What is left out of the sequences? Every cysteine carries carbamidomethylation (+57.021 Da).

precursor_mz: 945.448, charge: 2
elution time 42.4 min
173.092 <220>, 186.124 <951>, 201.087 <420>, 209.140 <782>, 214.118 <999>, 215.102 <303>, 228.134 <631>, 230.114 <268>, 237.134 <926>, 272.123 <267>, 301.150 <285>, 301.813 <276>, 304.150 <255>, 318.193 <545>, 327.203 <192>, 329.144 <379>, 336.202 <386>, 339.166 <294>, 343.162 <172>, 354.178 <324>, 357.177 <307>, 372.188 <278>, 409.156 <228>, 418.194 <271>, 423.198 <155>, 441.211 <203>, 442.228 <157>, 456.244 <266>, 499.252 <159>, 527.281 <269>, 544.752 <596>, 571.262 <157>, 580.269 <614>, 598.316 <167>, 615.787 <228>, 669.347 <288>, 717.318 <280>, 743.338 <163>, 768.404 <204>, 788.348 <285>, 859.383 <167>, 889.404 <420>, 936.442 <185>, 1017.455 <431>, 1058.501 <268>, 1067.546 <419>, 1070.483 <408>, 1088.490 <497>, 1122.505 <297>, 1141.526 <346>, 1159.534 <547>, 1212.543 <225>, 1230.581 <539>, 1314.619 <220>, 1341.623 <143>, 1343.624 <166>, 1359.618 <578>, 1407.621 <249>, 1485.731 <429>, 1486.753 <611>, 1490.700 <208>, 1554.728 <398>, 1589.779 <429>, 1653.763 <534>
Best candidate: TAGAASSSQQQAAAEINVDA
Confidence in the match: 99%
Molecular formula: C75H124N24O33; Bonds covered: 12 of 19; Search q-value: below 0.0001; From protein: Glycosyl transferase CAP10 domain-containing protein (SMACR_03554, A0A8S9A2T6); Location: 693-712; Taxon: Sordaria macrospora
Fragment annotation:
304.150  y(3)
418.194  y(4)
173.092  b(2)
230.114  b(3)
301.150  b(4)
372.188  b(5)
889.404  b(10)
1017.455  b(11)
1088.490  b(12)
1159.534  b(13)
1230.581  b(14)
1359.618  b(15)
354.178  b(5)-H2O
441.211  b(6)-H2O
743.338  b(9)-H2O
1070.483  b(12)-H2O
1141.526  b(13)-H2O
936.442  prec-H2O 2+
214.118  int. AAA
272.123  int. AAE
327.203  int. INV
329.144  int. NVD
339.166  int. EIN-H2O
343.162  int. AAAE
357.177  int. EIN
442.228  int. INVD
456.244  int. EINV

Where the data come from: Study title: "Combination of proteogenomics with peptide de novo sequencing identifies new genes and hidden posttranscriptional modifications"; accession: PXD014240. The sample was prepared from Sordaria macrospora. Conditions of this sample: strain: R19027 (wild type); genotype: wild type; genome: PRJNA391581; material: mycelium; time: 7 days; medium: BMM liquid medium; method: trypsin digestion, pH 8. Protease: trypsin.